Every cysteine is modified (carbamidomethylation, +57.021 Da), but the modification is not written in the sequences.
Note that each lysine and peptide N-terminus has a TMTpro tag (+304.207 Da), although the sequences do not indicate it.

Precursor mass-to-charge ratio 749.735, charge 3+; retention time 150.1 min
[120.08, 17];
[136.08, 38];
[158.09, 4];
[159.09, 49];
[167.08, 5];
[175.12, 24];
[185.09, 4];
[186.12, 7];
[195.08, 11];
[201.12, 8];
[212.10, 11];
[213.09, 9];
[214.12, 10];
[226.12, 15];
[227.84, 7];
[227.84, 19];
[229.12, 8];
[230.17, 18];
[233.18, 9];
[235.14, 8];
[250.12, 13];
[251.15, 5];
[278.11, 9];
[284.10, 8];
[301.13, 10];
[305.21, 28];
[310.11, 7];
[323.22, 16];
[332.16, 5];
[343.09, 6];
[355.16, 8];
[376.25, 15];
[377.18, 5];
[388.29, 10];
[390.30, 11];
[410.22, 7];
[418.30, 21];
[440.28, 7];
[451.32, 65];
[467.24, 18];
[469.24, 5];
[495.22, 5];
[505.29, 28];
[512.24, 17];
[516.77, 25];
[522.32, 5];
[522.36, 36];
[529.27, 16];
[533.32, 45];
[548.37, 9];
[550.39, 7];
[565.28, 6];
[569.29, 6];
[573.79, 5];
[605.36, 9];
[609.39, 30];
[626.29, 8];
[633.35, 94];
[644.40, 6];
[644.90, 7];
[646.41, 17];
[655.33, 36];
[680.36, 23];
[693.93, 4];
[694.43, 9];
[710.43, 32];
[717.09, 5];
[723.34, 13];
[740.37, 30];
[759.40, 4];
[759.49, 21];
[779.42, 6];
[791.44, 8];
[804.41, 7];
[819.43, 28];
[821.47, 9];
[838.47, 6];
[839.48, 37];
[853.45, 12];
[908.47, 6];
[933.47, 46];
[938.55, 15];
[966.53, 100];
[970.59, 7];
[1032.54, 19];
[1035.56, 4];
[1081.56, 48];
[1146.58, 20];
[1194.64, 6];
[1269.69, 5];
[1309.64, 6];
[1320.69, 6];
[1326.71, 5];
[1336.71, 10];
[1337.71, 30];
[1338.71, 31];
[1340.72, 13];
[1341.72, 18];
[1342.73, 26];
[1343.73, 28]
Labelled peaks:
451.32	y1 +K
522.36	y2 +A
609.39	y3 +S
710.43	y4 +T
839.48	y5 +E
938.55	y6 +V
376.25	b1 +A
505.29	b2 +E
633.35	b3 +Q
819.43	b4 +W
933.47	b5 +N
1032.54	b6 +V
1146.58	b7 +N
1309.64	b8 +Y
821.47	y5-H2O
605.36	a3
791.44	a4
377.18	internal-VNY
136.08	immonium Y
159.09	immonium W
305.21	tag ion
Best match: AEQWNVNYVETSAK
Confidence in the match: very strong
Not ruled out: none
Modified residues: only the fixed ones | Molecular formula: C88[13C]14H157N21[15N]4O31 | Species: Homo sapiens
Probable second peptide in the scan: IDIIPNPQER, charge 2, m/z 749.93; its peaks: y1 175.12, y4 529.27, b2 533.32, b3 646.41, y6 740.37, b4 759.49, y7 853.45, y8 966.53, b6 970.59, y9 1081.56

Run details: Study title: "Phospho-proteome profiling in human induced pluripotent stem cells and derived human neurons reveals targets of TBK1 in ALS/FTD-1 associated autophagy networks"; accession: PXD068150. Organism of origin: Homo sapiens. The study identifies TBK1 phosphorylation targets linked to ALS/FTD by comparing isogenic induced pluripotent stem cell lines with different TBK1 genotypes, both as proliferating stem cells and as induced excitatory neurons. Samples were multiplexed with TMTpro 18-plex labels and analysed by phosphoproteomics normalised to protein abundance. Recorded for this sample: method: TMTpro 18-plex, Orbitrap HCD MS2. Cleaved with trypsin. The experiment used HCD for fragmentation.